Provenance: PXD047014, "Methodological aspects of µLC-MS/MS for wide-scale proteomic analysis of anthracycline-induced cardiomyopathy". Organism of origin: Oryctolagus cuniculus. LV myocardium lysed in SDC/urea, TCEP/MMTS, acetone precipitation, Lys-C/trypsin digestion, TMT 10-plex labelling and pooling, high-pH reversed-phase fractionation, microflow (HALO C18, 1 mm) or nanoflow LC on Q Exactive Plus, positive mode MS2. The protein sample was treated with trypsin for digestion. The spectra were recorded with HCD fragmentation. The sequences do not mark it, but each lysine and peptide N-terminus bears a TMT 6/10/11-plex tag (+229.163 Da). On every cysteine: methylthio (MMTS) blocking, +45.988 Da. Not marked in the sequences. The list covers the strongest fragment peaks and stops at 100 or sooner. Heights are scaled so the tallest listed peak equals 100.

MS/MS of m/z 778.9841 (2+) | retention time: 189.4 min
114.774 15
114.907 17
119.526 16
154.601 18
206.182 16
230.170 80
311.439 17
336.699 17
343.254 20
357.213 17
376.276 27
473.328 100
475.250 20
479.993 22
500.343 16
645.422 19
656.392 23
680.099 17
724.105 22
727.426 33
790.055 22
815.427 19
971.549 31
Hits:
* LNAQAPFLPK [high, 99%]
Matched intensity: 55% | Bonds covered: 6 of 9 | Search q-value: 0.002 | Stretches of unproven order: N2-Q4, P6-F7
Ion assignments:
  230.170 intact tag
  343.254 b(1)
  376.276 y(1)
  473.328 y(2)
  500.343 a(3)
  656.392 b(4)
  727.426 b(5)
  971.549 b(7)